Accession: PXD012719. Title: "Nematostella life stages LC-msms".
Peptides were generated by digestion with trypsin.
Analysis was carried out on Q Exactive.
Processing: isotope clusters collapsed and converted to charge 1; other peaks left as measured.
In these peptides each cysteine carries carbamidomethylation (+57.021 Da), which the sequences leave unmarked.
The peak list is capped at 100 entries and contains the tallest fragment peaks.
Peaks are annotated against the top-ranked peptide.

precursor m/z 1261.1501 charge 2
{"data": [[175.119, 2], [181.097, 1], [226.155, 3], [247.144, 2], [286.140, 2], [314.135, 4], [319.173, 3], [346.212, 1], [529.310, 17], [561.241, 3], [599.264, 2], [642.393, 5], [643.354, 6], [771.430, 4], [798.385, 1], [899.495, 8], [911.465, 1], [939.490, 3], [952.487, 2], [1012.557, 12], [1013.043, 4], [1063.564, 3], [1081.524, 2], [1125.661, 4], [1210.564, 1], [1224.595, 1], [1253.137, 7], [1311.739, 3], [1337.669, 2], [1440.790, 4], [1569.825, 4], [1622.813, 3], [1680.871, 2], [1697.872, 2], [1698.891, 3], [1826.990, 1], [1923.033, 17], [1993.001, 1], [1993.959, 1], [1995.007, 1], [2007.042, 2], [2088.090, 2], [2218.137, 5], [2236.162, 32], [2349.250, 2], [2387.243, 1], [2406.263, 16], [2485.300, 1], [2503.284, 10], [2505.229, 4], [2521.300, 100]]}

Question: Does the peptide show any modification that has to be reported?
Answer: No modifications to list.

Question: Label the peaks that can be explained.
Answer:
ion	m/z
y1 +R	175.119
y3 +GS	319.173
y5 +PI	529.310
y6 +L	642.393
y7 +E	771.430
y8 +Q	899.495
y10 +LI	1125.661
y11 +W	1311.739
y12 +E	1440.790
y13 +E	1569.825
y14 +Q	1697.872
y16 +PK	1923.033
y17^2 +T	1012.557
y19 +PD	2236.162
y20 +L	2349.250
y21 +G	2406.263
b3 +DGL	286.140
b6 +PDT	599.264
b9 +PKQ	952.487
b10 +E	1081.524
b11 +E	1210.564
b14 +WLI	1622.813
b17 +QEL	1993.001
y14-NH3	1680.871
y17-NH3	2007.042
y19-H2O	2218.137
precursor	2521.300
int(PK)	226.155
int(PDT)	314.135

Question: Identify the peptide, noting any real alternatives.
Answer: DGLPDTPKQEEWLIQELPIGSR, 0.99